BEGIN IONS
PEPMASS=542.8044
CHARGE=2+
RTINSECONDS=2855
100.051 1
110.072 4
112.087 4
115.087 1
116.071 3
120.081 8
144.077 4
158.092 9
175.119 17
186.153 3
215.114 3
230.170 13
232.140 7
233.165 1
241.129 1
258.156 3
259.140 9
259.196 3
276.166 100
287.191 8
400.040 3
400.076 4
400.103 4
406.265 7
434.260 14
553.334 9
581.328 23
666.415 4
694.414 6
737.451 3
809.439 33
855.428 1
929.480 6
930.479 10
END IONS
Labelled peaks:
175.119,y1+
276.166,y2+
287.191,b1+
434.260,b2+
581.328,b3+
694.414,b4+
809.439,b5+
158.092,y1-NH3+
258.156,y2-H2O+
259.140,y2-NH3+
259.196,a1+
406.265,a2+
553.334,a3+
666.415,a4+
112.087,immonium R-NH3
120.081,immonium F
230.170,tag ion
Suggested sequence: (tmt)-GFFIDTR (secure, 99%)
Molecular formula: C48[13C]4H78N11[15N]O13 | Calculated mass: 1083.5916 Da | Precursor mass error: +2.5 ppm | Backbone bonds with an ion: 6 of 6 | Source protein: DIS3-like exonuclease 1 (Dis3l, Q5U2P0) | Residues: 728-734

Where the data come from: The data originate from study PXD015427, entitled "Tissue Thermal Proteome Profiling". Sampled organism(s): Rattus norvegicus. Digestion: trypsin. MS2 spectra: HCD, acquired on Q Exactive.